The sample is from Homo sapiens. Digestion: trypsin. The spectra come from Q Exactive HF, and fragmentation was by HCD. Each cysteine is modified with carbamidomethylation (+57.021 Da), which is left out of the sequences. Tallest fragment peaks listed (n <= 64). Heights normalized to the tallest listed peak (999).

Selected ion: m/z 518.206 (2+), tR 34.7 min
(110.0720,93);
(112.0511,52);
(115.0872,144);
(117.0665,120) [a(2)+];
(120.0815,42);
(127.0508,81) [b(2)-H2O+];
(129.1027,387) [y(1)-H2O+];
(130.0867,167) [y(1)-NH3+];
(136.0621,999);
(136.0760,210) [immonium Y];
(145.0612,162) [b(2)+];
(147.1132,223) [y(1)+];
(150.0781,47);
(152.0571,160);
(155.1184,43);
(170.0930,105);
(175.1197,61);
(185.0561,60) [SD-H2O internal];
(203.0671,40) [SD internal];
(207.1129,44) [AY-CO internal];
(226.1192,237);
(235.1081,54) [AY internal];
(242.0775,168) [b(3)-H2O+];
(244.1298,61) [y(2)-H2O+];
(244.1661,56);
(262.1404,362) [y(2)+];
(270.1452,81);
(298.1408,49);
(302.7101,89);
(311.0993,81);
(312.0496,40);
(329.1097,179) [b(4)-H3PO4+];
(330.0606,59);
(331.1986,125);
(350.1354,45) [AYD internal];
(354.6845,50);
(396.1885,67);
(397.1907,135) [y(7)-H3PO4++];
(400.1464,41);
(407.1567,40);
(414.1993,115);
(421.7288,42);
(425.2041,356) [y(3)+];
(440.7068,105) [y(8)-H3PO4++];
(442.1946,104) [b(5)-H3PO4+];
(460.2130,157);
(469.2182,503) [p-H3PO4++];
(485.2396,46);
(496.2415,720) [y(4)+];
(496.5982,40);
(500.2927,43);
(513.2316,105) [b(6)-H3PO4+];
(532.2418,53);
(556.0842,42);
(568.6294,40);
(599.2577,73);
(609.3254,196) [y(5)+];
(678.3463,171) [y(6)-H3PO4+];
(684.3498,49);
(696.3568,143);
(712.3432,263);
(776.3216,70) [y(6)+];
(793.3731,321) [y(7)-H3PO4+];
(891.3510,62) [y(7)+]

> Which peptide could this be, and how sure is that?
GSDS(+79.97)IAYDK (firm)

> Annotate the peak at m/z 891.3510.
The annotation at m/z 891.3510 is y(7)+, which stands for the last 7 residues (DSIAYDK), charge 1+.

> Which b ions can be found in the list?
b2.

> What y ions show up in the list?
y1, y2, y3, y4, y5, y6 and y7.